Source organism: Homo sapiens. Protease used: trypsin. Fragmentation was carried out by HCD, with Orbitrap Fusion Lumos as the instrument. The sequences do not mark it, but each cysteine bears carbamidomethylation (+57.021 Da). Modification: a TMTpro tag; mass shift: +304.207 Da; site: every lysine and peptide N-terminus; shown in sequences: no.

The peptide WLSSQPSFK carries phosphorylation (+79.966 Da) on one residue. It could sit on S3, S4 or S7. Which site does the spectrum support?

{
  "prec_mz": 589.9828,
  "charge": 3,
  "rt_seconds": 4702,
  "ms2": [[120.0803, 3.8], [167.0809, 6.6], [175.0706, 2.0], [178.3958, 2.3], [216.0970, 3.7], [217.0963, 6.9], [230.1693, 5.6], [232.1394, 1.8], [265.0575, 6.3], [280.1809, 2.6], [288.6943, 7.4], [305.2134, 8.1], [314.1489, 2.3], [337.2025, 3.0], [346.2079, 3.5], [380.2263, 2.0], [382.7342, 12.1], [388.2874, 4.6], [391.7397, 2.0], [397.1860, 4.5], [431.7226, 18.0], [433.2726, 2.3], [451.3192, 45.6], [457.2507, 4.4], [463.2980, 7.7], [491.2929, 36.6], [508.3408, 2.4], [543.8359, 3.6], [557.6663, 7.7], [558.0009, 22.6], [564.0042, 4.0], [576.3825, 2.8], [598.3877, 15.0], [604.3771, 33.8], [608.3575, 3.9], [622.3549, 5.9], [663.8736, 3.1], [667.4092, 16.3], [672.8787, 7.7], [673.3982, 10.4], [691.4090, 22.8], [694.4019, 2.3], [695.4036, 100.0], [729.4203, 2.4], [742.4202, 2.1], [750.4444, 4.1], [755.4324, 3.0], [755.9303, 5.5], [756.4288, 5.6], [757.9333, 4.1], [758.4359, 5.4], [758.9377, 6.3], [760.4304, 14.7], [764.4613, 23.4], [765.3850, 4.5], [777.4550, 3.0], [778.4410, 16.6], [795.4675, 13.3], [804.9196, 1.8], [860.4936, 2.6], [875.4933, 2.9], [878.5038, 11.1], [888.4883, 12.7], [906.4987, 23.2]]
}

Agreement with y_4²⁺ at 431.7226, b_4 at 778.4410 and b_5 at 906.4987 is found for S7 but not for S4. The evidence from y_4²⁺ at 431.7226, b_3 at 691.4090 and b_5 at 906.4987 fits S7 and not S3. The modified site is S7, giving WLSSQPS(ph)FK.

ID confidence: 99%
Explained peaks: 451.3192 -> y_1 | 598.3877 -> y_2 | 765.3850 -> y_3 | 431.7226 -> y_4²⁺ | 491.2929 -> b_1 | 604.3771 -> b_2 | 691.4090 -> b_3 | 778.4410 -> b_4 | 906.4987 -> b_5 | 667.4092 -> y_3-H3PO4 | 764.4613 -> y_4-H3PO4 | 382.7342 -> y_4-H3PO4²⁺ | 673.3982 -> b_3-H2O | 760.4304 -> b_4-H2O | 888.4883 -> b_5-H2O | 463.2980 -> a_1 | 576.3825 -> a_2 | 750.4444 -> a_4 | 878.5038 -> a_5 | 175.0706 -> internal-SS | 216.0970 -> internal-SQ | 265.0575 -> internal-PS(ph) | 120.0803 -> Imm-F | 305.2134 -> whole tag